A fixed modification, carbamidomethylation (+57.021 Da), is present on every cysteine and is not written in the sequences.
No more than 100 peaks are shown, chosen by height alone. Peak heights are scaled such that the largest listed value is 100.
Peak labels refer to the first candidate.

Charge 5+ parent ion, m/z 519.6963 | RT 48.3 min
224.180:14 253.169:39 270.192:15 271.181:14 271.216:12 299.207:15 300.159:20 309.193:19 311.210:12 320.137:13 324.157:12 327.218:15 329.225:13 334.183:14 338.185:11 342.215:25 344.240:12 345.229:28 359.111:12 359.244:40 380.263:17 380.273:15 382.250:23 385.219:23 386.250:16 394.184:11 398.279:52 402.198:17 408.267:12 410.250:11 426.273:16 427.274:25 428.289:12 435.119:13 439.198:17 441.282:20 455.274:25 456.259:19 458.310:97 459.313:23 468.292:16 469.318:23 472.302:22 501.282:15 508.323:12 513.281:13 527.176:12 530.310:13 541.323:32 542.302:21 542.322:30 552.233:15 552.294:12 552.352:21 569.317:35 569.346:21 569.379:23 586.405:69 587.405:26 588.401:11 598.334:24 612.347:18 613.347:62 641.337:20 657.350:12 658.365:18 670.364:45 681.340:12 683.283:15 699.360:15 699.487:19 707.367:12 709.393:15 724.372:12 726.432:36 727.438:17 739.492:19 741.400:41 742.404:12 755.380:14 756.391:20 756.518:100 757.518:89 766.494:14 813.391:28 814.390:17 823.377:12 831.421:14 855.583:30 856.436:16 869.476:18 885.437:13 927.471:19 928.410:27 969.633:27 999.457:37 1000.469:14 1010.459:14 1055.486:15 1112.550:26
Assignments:
mz,ion
359.244,y(3) +ALR
458.310,y(4) +V
586.405,y(5) +K
699.487,y(6) +I
756.518,y(7) +G
855.583,y(8) +V
428.289,y(8)²⁺
969.633,y(9) +N
670.364,b(19)³⁺
270.192,y(2)-H2O
271.181,y(2)-NH3
342.215,y(3)-NH3
441.282,y(4)-NH3
569.379,y(5)-NH3
739.492,y(7)-NH3
598.334,y(11)-NH3²⁺
552.352,b(6)-H2O
299.207,GIK internal
300.159,LAD internal
327.218,LRG internal
385.219,DLR internal
398.279,VGIK internal
455.274,LRGQ internal
456.259,ADLR internal
459.313,y(4) 13C
587.405,y(5) 13C
757.518,y(7) 13C
Putative IDs:
- VASKLADLRGQNEDQNVGIKVALR: strong, 90%
Modifications: none | Chemical formula: C110H192N36O36 | Theoretical neutral mass: 2593.4300 Da | Precursor error: +5.8 ppm | Precursor neutral mass: 2593.445 Da

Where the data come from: Digest: trypsin.